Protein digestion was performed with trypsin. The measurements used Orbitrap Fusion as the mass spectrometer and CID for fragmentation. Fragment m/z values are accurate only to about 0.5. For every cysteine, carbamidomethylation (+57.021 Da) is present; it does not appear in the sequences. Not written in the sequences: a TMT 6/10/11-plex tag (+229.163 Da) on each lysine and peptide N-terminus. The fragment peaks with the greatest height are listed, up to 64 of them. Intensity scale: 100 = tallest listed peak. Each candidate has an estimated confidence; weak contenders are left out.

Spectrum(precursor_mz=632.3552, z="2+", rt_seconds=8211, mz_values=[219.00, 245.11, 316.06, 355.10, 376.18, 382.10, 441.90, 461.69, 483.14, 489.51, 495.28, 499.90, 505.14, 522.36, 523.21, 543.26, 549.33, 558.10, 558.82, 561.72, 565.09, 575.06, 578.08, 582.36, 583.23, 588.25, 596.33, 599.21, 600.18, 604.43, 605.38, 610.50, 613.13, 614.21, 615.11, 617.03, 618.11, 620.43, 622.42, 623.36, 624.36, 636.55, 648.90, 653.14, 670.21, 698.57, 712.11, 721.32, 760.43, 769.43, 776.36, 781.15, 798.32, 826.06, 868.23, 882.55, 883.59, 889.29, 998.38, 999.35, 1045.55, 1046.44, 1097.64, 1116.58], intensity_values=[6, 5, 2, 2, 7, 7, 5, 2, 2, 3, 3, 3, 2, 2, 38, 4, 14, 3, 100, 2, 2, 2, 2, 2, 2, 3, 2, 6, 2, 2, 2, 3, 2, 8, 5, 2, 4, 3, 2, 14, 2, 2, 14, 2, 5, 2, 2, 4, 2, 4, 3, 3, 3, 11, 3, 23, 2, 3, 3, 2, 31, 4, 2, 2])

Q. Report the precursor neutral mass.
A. 1262.696 Da, from (m/z − 1.00728) × 2.

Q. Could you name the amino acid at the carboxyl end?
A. Glutamate, i.e. E.

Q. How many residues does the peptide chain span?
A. Peptide length = 9 residues.

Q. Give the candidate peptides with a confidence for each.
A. VLTPELYAE (99%)

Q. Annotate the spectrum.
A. 219.00: y2; 382.10: y3; 495.28: y4; 543.26: b3; 623.36: precursor-H2O 2+; 721.32: y6; 769.43: b5; 882.55: b6; 883.59: b6 iso1; 1045.55: b7; 1046.44: b7 iso1; 1116.58: b8

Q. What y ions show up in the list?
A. y2, y3, y4 and y6.

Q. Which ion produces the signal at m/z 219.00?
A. mz=219.00; ion=y2; description=the last 2 residues (AE), charge 1+

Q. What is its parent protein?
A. Creatine kinase B-type (CKB, P12277), residues 33 to 41.

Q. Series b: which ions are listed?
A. b3, b5, b6, b7 and b8.